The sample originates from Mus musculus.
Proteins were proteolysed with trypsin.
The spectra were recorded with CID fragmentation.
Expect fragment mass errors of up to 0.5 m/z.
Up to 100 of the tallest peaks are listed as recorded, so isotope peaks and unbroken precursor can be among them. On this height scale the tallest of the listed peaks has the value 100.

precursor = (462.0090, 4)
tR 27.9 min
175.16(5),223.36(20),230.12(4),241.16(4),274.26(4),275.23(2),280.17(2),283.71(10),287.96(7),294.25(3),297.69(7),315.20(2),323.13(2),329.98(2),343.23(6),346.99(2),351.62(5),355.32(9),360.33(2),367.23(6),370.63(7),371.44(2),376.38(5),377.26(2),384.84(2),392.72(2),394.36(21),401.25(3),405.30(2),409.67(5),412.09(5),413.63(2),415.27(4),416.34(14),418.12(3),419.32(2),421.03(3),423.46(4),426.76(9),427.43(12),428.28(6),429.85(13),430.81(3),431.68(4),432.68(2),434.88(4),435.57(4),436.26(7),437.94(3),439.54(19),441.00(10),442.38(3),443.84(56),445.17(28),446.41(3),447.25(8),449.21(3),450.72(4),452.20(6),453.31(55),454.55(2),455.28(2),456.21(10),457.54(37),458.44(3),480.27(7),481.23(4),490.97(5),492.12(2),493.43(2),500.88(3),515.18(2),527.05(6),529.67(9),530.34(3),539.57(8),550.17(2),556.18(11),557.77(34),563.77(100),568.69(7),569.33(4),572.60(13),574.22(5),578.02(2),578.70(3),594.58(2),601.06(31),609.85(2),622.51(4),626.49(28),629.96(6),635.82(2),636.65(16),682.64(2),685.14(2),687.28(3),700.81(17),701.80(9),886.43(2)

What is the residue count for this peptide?
Its length is 13 residues.

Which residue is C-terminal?
Arginine, i.e. R.

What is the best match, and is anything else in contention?
1. (+229.16)-K(+229.16)AEVPC(+57.02)GAEGGRR, near certain

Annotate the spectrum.
y1 = 175.16, y4^2 = 223.36, b3^2 = 394.36, b4^2 = 443.84, y4 = 445.17, parent-H2O^4 = 457.54, y10^2 = 529.67, b12^3 = 557.77, b6-H2O^2 or b6-NH3^2 = 563.77, b6^2 = 572.60, y5 = 574.22, b7^2 = 601.06, b8^2 = 636.65, b9^2 = 700.81

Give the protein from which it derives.
Coiled-coil domain-containing protein 177 (Ccdc177, Q3UHB8), residues 51 to 63.

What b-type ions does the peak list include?
b3, b4, b6, b7, b8, b9 and b12.

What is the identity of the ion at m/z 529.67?
The ion y10^2 accounts for m/z 529.67: the last 10 residues (VPCGAEGGRR), charge 2+.

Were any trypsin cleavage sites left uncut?
2 missed: after K1 and R12.